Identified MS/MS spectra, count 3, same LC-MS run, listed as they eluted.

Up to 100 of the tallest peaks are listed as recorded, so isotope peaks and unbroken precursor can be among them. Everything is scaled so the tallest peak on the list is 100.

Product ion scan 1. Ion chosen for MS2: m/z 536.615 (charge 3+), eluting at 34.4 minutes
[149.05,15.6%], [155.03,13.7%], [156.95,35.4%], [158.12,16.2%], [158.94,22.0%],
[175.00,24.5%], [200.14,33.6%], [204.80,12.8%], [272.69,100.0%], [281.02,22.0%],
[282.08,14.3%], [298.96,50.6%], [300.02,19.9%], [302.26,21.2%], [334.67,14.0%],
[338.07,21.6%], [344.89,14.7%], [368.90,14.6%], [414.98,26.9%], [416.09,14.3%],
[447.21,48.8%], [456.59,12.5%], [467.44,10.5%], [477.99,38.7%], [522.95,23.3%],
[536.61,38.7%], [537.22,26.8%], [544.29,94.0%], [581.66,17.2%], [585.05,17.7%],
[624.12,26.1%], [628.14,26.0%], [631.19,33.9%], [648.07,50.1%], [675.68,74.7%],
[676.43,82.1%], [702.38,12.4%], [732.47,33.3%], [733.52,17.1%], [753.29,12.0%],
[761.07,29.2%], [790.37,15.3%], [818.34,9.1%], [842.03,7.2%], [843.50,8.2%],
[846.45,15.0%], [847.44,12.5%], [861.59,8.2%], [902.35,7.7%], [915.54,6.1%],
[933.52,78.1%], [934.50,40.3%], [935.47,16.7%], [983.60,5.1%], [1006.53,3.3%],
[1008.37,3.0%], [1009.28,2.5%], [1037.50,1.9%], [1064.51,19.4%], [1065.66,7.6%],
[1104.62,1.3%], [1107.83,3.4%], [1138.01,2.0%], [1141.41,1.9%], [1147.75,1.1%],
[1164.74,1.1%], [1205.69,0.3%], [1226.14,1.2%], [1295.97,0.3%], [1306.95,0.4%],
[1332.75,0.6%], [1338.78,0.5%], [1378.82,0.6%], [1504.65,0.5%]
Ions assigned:
y1-H2O 156.95
y1 175.00
y5^2 272.69
y6^2 338.07
y4 447.21
b9^2 467.44
y5 544.29
b11^2 581.66
y12^2 675.68
y13^2 732.47
y14^2 761.07
y7 790.37
b8 818.34
y8 861.59
b9-H2O 915.54
b9 933.52
b9 13C 934.50
y9 1008.37
b10 1064.51
b10 13C 1065.66
First choice: SGLSVRFADMPGKSR, confident, 99%
Formula: C68H114N22O21S; Protein: WW domain-binding protein 11 (Wbp11, Q923D5); Protein positions: 304-318

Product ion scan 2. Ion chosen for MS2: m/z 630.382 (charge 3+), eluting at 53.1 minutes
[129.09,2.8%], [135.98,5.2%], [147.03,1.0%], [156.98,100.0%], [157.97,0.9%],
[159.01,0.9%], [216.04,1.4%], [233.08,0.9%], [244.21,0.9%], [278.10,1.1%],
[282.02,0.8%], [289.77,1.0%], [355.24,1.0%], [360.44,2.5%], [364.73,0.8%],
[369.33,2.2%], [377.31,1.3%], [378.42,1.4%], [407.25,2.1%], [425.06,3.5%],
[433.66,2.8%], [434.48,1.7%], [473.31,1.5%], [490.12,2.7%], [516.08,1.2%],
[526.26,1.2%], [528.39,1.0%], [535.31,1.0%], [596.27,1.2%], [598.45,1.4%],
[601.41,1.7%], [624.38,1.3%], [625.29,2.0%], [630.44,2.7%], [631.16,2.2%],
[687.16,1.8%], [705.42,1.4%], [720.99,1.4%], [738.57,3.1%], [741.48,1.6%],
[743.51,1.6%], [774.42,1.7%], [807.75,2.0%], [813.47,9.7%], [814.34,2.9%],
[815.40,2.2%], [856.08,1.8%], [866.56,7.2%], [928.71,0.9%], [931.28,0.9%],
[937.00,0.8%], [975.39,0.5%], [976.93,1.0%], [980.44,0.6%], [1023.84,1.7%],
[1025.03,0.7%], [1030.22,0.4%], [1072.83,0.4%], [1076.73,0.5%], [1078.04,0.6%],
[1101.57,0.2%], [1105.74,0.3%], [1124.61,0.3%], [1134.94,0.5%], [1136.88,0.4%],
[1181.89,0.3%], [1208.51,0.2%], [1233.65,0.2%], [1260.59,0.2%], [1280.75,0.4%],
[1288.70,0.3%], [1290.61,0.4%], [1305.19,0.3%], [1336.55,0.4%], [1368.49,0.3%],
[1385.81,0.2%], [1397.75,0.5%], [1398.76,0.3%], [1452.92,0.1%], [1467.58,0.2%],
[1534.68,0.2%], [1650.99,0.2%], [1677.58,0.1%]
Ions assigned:
y1-H2O 129.09
y3 360.44
y7^2 407.25
b7^2 433.66
b6 738.57
y7 813.47
y7 13C 814.34
b7 866.56
First choice: QLRLINQPLPDLKNVK, probable, 90%
Formula: C85H149N25O23; Protein: Microtubule-associated protein 2 (Map2, P20357); Protein positions: 1660-1675

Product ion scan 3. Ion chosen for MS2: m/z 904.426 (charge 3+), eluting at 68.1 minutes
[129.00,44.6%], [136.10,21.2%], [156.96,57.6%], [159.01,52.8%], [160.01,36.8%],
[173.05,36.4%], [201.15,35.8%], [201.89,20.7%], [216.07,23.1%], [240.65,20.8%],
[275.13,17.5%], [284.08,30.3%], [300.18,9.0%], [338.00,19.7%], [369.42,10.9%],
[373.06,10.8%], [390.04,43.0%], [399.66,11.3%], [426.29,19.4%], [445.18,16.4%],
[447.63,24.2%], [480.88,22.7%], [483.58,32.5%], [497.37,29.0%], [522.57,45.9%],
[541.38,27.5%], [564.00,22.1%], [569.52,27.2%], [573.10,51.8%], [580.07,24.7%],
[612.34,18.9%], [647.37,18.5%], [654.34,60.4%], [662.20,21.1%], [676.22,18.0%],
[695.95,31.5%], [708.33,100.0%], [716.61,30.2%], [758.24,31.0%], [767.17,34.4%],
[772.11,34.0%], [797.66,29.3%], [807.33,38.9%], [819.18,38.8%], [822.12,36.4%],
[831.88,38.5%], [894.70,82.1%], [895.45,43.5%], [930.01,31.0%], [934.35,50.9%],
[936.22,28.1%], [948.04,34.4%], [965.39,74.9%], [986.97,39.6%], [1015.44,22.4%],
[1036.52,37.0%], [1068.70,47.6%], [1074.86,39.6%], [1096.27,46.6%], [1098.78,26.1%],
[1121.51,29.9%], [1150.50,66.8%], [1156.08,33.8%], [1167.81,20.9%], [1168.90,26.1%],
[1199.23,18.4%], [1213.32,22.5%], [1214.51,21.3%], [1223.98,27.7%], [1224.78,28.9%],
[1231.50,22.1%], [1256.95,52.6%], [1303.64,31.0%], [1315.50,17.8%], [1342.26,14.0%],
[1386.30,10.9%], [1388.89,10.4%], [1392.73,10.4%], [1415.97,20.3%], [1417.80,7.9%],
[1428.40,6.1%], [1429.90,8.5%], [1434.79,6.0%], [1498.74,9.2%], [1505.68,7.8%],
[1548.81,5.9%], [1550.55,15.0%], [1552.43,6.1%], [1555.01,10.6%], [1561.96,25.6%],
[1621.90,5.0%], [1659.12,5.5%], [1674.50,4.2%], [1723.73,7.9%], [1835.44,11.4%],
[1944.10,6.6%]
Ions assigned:
y1-H2O 129.00
a2 173.05
b2 201.15
y3 275.13
y4-NH3 373.06
y4 390.04
y9^2 447.63
b10^2 541.38
y20^3 695.95
y15^2 772.11
y8 807.33
y10 965.39
y11 1096.27
b11-H2O 1150.50
y14 1428.40
First choice: AEPSQLDIKVSDFGQMASGM[Oxidation]NVDAGK, probable, 90%
Formula: C113H183N31O42S2; Protein: Microtubule-associated protein 2 (Map2, P20357); Protein positions: 1047-1072

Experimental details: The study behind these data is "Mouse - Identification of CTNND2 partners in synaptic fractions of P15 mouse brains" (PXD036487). The sample was taken from Mus musculus. Brain subcellular fractionation gave CHAPS-solubilised synaptic membranes; co-IP used anti-CTNND2 or IgG cross-linked to protein G magnetic beads; on-bead trypsin/LysC digestion; C18 StageTip desalting; LC-MS/MS on an Orbitrap Fusion. Sample details: strain: Swiss; material: brain synaptic membrane fraction; time: postnatal day 15. Peptides were produced with trypsin as the protease. For these measurements the instrument was Orbitrap Fusion and fragmentation was done by HCD. MS2 resolution: low (0.5 m/z tolerance).